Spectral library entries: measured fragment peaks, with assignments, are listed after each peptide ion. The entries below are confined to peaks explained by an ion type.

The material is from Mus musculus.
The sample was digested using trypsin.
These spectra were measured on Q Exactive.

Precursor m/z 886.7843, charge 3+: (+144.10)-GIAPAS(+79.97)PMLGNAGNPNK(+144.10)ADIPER
* {141.102, 45} [AP-CO internal]
* {145.109, 98} [intact tag]
* {158.092, 58} [y1-NH3]
* {169.097, 68} [AP internal]
* {174.135, 108} [a1]
* {175.119, 389} [y1]
* {201.106, 41} [PM-CO internal]
* {202.130, 485} [b1]
* {227.102, 65} [PE internal]
* {229.100, 67} [PM internal]
* {243.109, 45} [GNA internal]
* {287.220, 370} [a2]
* {315.215, 660} [b2]
* {342.186, 47} [PML internal]
* {358.257, 174} [a3]
* {384.188, 150} [y3-NH3]
* {386.252, 999} [b3]
* {401.214, 353} [y3]
* {514.299, 797} [y4]
* {554.342, 44} [b5]
* {592.332, 224} [y9^2]
* {623.363, 287} [b6-H3PO4]
* {629.325, 68} [y5]
* {670.364, 160} [PNK(+144.10)AD internal]
* {677.861, 44} [y11^2]
* {700.364, 99} [y6]
* {783.448, 56} [PNK(+144.10)ADI internal]
* {798.914, 49} [y14^2]
* {799.413, 55} [y14^2 M+1]
* {855.453, 67} [y15^2]
* {969.498, 60} [y17^2]
* {972.559, 25} [y7]
* {1004.017, 85} [y18-H3PO4^2]
* {1088.058, 47} [y20-H3PO4^2]
* {1183.656, 226} [y9]
* {1354.719, 101} [y11]
* {1425.755, 72} [y12]
* {1596.821, 97} [y14]
* {1709.891, 24} [y15]
ID confidence: 99%

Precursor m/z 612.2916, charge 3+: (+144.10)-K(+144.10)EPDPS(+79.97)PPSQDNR
* {102.055, 58} [imm(E)]
* {112.087, 46} [imm(R-NH3)]
* {145.109, 88} [intact tag]
* {158.092, 43} [y1-NH3]
* {175.119, 169} [y1]
* {213.087, 35} [PD internal]
* {272.136, 58} [y2-NH3]
* {273.679, 139} [b2^2]
* {289.162, 296} [y2]
* {322.205, 187} [b3^2]
* {379.718, 999} [b4^2]
* {404.190, 23} [y3]
* {407.196, 53} [y7^2]
* {462.755, 52} [b6-H3PO4^2]
* {525.229, 25} [PPSQD internal]
* {546.351, 85} [b2]
* {619.279, 58} [y5]
* {698.321, 42} [y6-H2O]
* {716.331, 266} [y6]
* {758.430, 226} [b4]
* {795.371, 23} [y7-H2O]
* {813.385, 171} [y7]
* {979.458, 254} [y9-H3PO4]
ID confidence: 99%